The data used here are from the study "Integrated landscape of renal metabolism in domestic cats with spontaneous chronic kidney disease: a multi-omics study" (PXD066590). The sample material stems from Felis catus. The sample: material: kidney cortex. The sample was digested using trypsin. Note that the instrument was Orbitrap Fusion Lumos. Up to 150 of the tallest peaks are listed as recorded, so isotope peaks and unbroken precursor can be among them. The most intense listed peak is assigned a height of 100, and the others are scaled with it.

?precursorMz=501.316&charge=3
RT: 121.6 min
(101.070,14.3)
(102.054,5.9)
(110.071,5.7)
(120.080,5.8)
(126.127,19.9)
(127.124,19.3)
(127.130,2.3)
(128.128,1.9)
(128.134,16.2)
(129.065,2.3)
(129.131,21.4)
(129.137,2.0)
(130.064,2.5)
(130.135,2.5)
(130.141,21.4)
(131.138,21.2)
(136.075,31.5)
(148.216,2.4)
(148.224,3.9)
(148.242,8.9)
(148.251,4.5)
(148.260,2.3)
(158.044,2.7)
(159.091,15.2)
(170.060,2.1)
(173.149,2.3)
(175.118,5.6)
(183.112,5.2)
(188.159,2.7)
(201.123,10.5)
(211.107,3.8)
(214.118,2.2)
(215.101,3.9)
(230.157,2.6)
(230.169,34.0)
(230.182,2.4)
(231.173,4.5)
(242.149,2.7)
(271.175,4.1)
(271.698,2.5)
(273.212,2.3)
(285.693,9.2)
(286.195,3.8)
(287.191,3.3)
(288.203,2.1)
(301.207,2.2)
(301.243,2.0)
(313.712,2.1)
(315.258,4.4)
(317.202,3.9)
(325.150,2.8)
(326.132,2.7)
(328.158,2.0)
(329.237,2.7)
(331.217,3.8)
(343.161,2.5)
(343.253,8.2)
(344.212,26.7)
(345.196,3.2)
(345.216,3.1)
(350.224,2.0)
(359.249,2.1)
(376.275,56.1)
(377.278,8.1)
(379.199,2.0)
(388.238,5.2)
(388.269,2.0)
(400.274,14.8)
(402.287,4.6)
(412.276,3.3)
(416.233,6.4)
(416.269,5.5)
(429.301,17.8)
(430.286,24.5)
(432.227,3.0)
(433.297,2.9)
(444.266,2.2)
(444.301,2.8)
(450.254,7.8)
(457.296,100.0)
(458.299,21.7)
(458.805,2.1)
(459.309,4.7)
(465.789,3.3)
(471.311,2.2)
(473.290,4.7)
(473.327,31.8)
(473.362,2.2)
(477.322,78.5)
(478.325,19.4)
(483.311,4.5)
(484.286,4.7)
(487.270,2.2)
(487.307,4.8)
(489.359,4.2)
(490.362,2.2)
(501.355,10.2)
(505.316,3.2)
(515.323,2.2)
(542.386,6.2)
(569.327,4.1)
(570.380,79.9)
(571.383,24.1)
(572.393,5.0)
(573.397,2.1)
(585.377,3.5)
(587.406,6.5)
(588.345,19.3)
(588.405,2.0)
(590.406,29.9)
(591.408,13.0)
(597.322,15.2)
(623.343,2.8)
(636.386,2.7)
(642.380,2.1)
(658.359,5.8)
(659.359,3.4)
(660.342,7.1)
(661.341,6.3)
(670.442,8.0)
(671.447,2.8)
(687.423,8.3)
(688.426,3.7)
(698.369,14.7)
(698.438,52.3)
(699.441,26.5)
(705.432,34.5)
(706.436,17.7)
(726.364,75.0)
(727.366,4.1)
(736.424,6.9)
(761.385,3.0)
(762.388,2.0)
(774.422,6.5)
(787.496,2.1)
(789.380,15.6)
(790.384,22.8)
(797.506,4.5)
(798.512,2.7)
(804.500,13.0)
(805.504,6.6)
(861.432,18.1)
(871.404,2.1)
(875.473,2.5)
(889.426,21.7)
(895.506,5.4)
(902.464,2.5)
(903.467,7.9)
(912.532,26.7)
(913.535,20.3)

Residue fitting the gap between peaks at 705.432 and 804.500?
Peak-to-peak difference 99.068; matches valine (V), residue mass 99.068.

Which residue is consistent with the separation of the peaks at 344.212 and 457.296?
The observed gap, 113.084, agrees with the residue mass of leucine or isoleucine (L/I), 113.084.

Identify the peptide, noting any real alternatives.
(tmt)-NLLQVDLTK(tmt), 99%

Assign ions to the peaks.
101.070 immonium Q
126.127 reporter
127.124 reporter
127.130 reporter
128.128 reporter
128.134 reporter
129.131 reporter
129.137 reporter
130.135 reporter
130.141 reporter
131.138 reporter
215.101 internal VD
230.157 y2-H2O 2+
230.169 tag ion
231.173 tag ion M+1
242.149 internal LQ
287.191 y3-NH3 2+
343.161 internal QVD
344.212 b1
345.216 b1 M+1
359.249 y1-NH3
376.275 y1
377.278 y1 M+1
429.301 a2
457.296 b2
458.299 b2 M+1
459.309 y2-H2O
477.322 y2
478.325 y2 M+1
542.386 a3
570.380 b3
571.383 b3 M+1
572.393 y3-H2O
573.397 y3-H2O M+1
590.406 y3
591.408 y3 M+1
670.442 a4
671.447 a4 M+1
687.423 y4-H2O
688.426 y4-H2O M+1
698.438 b4
699.441 b4 M+1
705.432 y4
706.436 y4 M+1
797.506 b5
798.512 b5 M+1
804.500 y5
805.504 y5 M+1
895.506 b6-NH3
912.532 b6
913.535 b6 M+1

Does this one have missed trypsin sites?
No, none.

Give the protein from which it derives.
cAMP-dependent protein kinase (PRKACB, A0ABI7XLQ6), residues 318 to 326 (shared; other genes: 1).